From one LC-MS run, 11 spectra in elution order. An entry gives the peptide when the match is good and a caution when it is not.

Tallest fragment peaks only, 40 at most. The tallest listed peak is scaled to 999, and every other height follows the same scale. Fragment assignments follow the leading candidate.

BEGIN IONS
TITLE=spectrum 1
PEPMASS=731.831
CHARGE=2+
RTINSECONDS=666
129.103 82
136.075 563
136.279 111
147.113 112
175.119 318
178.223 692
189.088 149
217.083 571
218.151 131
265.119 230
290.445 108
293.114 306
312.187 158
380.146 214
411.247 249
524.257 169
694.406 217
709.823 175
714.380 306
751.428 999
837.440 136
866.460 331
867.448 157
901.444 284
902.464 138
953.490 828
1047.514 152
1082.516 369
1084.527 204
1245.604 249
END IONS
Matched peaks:
* 175.119 = y1 +R
* 411.247 = y3 +VH
* 694.406 = y6 +PSV
* 751.428 = y7 +G
* 866.460 = y8 +D
* 953.490 = y9 +S
* 1082.516 = y10 +E
* 1245.604 = y11 +Y
* 217.083 = b2 +SE
* 380.146 = b3 +Y
* 189.088 = a2
* 265.119 = internal EY-CO
* 293.114 = internal EY
* 136.075 = Imm-Y
Proposed peptide: SEYESDGPSVVHR picked at isotope +1 (0.90)
Formula: C61H92N18O24; Explained intensity: 64%; Bonds covered: 8 of 12; Residues the ladder does not order: S1-E2, P8-V10, V11-H12

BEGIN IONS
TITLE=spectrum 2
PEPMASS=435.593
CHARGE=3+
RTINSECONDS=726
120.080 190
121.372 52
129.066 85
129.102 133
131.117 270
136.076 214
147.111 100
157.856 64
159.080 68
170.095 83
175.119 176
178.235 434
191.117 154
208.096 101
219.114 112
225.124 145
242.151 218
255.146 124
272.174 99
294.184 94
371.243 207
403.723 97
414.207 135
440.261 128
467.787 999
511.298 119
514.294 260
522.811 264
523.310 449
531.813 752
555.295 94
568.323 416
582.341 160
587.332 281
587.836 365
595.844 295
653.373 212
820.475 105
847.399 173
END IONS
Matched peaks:
* 175.119 = y1 +R
* 272.174 = y2 +P
* 568.323 = y6
* 467.787 = y9++ +PLR
* 531.813 = y10++ +Q
* 595.844 = y11++ +Q
* 242.151 = b2 +LQ
* 255.146 = y2-NH3
* 820.475 = y8-NH3
* 587.332 = y11-NH3++
* 225.124 = b2-NH3
* 129.066 = internal AG
* 587.836 = y11-NH3++ isotope
Proposed peptide: LQQPLRPAGAPR picked at isotope +1 (0.99)
Formula: C57H98N20O15; Explained intensity: 48%; Bonds covered: 6 of 11; Residues the ladder does not order: P4-R6, P7-A10

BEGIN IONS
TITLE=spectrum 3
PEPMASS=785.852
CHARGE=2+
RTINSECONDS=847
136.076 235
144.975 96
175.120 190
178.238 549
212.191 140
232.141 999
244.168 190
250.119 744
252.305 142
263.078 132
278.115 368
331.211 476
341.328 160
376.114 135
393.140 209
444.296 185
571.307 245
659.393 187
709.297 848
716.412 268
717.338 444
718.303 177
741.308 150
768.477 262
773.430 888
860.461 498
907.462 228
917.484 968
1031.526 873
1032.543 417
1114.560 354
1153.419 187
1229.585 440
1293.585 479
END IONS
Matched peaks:
* 175.120 = y1 +R
* 232.141 = y2 +G
* 331.211 = y3 +V
* 444.296 = y4 +L
* 659.393 = y6 +NT
* 716.412 = y7 +G
* 773.430 = y8 +G
* 860.461 = y9 +S
* 917.484 = y10 +G
* 1031.526 = y11 +N
* 1293.585 = y13 +DM(ox)
* 278.115 = b3 +GGY
* 393.140 = b4 +D
* 1114.560 = y12-CH4SO
* 1229.585 = y13-CH4SO
* 250.119 = a3
* 136.076 = Imm-Y
Proposed peptide: GGYDM(ox)NGSGGNTLVGR (0.99)
Formula: C62H99N21O25S; Explained intensity: 65%; Bonds covered: 12 of 15; Cleavage: one end was not made by the enzyme; Residues the ladder does not order: G1-Y3, N11-T12

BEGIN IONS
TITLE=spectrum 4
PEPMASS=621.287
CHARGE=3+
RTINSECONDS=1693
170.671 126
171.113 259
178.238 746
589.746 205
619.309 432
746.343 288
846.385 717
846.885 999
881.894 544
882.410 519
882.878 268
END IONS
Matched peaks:
* 619.309 = y5
* 746.343 = y13++
* 846.385 = y15++ +AE
* 881.894 = y16++ +A
* 171.113 = b2 +VA
* 846.885 = y15++ isotope
Proposed peptide: VAAETYDGTAELSVEER, carrying a sodium ion in place of a proton (+21.982 Da) at an undetermined site (0.40); alternatively none of these (0.60)

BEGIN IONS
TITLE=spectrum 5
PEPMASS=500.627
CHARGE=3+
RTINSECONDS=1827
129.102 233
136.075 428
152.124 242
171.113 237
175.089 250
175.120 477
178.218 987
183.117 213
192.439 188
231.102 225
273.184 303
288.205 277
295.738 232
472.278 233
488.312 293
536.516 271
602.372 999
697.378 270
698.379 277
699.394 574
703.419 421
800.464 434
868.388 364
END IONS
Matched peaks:
* 175.120 = y1 +R
* 288.205 = y2 +I
* 488.312 = y4 +SI
* 602.372 = y5 +N
* 703.419 = y6 +T
* 800.464 = y7 +P
* 472.278 = b4
* 699.394 = b6 +IN
Proposed peptide: KTLEINPTNSIIR picked at isotope +1 (0.99)
Formula: C65H115N19O21; Explained intensity: 44%; Bonds covered: 7 of 12; Residues the ladder does not order: K1-E4, I5-N6, S10-I11

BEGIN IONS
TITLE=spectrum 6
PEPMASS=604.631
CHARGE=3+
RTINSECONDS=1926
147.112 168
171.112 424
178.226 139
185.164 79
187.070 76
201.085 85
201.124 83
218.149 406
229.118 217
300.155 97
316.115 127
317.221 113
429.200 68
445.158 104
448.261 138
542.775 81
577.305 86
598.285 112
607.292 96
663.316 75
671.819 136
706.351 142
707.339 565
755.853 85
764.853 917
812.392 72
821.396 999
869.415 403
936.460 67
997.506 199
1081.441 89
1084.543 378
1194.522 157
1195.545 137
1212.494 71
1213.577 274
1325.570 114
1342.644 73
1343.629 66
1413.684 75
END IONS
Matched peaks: no ion series assigned
Proposed peptide: unassigned

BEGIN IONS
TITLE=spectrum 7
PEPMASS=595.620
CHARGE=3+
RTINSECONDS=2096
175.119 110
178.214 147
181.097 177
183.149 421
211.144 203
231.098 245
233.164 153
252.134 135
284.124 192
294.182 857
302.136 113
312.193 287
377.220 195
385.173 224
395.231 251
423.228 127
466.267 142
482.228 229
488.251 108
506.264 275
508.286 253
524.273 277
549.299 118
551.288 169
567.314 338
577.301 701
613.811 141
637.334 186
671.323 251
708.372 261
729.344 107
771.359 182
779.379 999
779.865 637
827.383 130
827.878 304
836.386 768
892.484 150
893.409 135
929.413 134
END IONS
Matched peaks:
* 175.119 = y1 +R
* 508.286 = y4 +YGI
* 637.334 = y5 +E
* 708.372 = y6 +A
* 892.484 = y8 +IA
* 671.323 = y12++
* 836.386 = y15++ +NTD
* 827.383 = y15-H2O++
* 827.878 = y15-NH3++
* 294.182 = internal PTI-H2O
* 312.193 = internal PTI
Proposed peptide: INTDDNPTIAAEYGIR with a sodium ion in place of a proton (+21.982 Da); the site is not settled (0.40); alternatively none of these (0.60)

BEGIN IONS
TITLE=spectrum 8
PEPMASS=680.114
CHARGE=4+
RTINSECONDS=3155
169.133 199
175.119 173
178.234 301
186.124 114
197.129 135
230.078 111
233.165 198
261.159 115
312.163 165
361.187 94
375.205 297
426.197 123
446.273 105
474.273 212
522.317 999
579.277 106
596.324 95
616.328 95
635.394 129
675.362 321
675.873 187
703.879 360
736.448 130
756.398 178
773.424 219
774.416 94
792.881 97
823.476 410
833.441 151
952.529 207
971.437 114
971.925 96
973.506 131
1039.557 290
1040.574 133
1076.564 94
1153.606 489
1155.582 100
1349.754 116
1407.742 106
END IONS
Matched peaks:
* 175.119 = y1 +R
* 522.317 = y4 +PIH
* 635.394 = y5 +L
* 736.448 = y6 +T
* 823.476 = y7 +S
* 952.529 = y8 +E
* 1039.557 = y9 +S
* 1153.606 = y10 +N
* 675.362 = y12++ +PV
* 703.879 = y13++ +G
* 261.159 = b2 +IF
* 375.205 = b3 +N
* 474.273 = b4 +V
* 773.424 = b7 +LGE
* 756.398 = b7-NH3
* 233.165 = a2
* 169.133 = internal PV-CO
* 197.129 = internal PV
* 230.078 = internal DN
* 361.187 = internal FNV
* 426.197 = internal PVDN
Proposed peptide: IFNVLGEPVDNLGPVNSESTLPIHR (0.99)
Formula: C121H193N33O38; Explained intensity: 69%; Bonds covered: 14 of 24; Residues the ladder does not order: I1-F2, L5-E7, P8-L12, P14-V15, P22-H24

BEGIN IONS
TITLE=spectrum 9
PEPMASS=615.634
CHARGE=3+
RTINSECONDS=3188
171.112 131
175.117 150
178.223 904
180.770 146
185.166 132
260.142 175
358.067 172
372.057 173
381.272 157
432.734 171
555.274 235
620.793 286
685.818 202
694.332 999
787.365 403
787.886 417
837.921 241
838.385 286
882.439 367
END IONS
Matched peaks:
* 175.117 = y1 +R
* 620.793 = y11++
* 694.332 = y12++ +F
* 787.365 = y13++ +W
* 171.112 = b2 +GL
* 685.818 = y12-NH3++
Proposed peptide: GLTWFTPSDDQSLISR plus a sodium ion in place of a proton (+21.982 Da), site not determined (0.40); alternatively none of these (0.60)

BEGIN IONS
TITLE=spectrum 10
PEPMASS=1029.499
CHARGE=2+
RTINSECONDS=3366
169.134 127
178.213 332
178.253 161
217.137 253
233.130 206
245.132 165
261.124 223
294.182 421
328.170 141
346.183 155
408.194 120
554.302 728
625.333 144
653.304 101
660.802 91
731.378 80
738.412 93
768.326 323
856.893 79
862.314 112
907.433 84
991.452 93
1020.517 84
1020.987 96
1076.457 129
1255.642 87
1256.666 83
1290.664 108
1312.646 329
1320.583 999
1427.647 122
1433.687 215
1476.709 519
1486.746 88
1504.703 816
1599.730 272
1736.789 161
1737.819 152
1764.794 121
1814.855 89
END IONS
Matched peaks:
* 294.182 = y2 +FK
* 554.302 = y4 +PY
* 625.333 = y5 +A
* 738.412 = y6 +I
* 1255.642 = y11
* 1312.646 = y12 +G
* 1599.730 = y15 +GDD
* 907.433 = y17++ +TL
* 245.132 = b2 +LM
* 346.183 = b3 +T
* 1320.583 = b13
* 1433.687 = b14 +I
* 1504.703 = b15 +A
* 1764.794 = b17 +PY
* 328.170 = b3-H2O
* 217.137 = a2
* 1476.709 = a15
* 1020.987 = prec-NH3++
* 233.130 = internal PY-CO
* 261.124 = internal PY
* 408.194 = internal PYF
Proposed peptide: LMTLGDDGPSPVDIAPYFK + a sodium ion in place of a proton (+21.982 Da) (site open) (0.90)

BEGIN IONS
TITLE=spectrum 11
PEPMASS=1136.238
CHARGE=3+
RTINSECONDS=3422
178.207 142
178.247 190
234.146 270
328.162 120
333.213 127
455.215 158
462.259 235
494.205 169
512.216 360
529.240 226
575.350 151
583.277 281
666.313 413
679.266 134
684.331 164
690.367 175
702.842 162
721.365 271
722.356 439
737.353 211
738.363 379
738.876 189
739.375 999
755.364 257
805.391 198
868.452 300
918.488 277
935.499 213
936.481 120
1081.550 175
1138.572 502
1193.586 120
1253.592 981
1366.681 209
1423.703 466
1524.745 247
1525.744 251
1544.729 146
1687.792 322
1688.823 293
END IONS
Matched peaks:
* 234.146 = y2 +SK
* 333.213 = y3 +V
* 462.259 = y4 +E
* 575.350 = y5 +I
* 690.367 = y6 +D
* 805.391 = y7 +D
* 918.488 = y8 +L
* 1081.550 = y9 +Y
* 1138.572 = y10 +G
* 1253.592 = y11 +N(deam)
* 1366.681 = y12 +I
* 1423.703 = y13 +G
* 1524.745 = y14 +T
* 1687.792 = y15 +Y
* 328.162 = b3 +QAQ
* 529.240 = b5 +NS
* 739.375 = b7 +PI
* 935.499 = b9 +PV
* 1193.586 = b11 +EE
* 512.216 = b5-NH3
* 721.365 = b7-H2O
* 722.356 = b7-NH3
* 455.215 = internal PVEE
* 583.277 = internal PVEEQ
* 1525.744 = y14 isotope
Proposed peptide: QAQNSPIPVEEQTAIIYTGIN(deam)GYLDDIEVSK (0.99)
Formula: C150H236N36O54; Explained intensity: 70%; Bonds covered: 19 of 30; Residues the ladder does not order: Q1-Q3, N4-S5, P6-I7, P8-V9, Q12-I16, S30-K31

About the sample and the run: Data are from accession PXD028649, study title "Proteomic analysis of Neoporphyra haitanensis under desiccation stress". Taxonomy: Pyropia haitanensis. The study asks how the intertidal red alga Neoporphyra haitanensis responds at the protein level to desiccation and rehydration cycling. Thalli were air-dried to set relative water contents and then rehydrated. These runs compare fully hydrated thalli with thalli dried to 5% relative water content, using label-free proteomics. Conditions of this sample: material: thalli; treatment: hydrated (control). The digest was prepared with trypsin. Fragmentation was carried out by HCD, with Orbitrap Fusion Lumos as the instrument.